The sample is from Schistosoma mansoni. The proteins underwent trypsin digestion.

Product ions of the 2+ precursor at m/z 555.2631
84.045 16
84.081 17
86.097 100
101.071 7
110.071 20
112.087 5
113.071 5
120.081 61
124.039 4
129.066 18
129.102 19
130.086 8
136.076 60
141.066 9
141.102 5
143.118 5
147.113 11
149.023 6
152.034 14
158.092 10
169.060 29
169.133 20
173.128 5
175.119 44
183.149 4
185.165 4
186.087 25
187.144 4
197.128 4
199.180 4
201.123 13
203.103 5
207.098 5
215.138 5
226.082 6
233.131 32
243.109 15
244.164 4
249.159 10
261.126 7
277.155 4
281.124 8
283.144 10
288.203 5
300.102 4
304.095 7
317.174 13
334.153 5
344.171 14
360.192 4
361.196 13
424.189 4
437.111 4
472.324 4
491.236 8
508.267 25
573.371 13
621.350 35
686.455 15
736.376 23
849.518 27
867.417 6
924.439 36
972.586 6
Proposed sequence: GQGMDIFWR
Chance of being right: 0.99
Formula: C50H72N14O13S | Calculated mass: 1108.5124 Da | Precursor mass error: -0.7 ppm | Explained intensity: 52% | Bond coverage: 7 of 8 | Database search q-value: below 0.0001 | Order taken from the database: G1-Q2
Fragment ions:
175.119,y1+ +R
361.196,y2+ +W
508.267,y3+ +F
621.350,y4+ +I
736.376,y5+ +D
867.417,y6+ +M
924.439,y7+ +G
186.087,b2+ +GQ
243.109,b3+ +G
344.171,y2-NH3+
491.236,y3-NH3+
169.060,b2-NH3+
226.082,b3-NH3+
158.092,a2+
304.095,internal GMD
334.153,internal FW
84.045,immonium Q-NH3
86.097,immonium L/I
101.071,immonium Q
112.087,immonium R-NH3
120.081,immonium F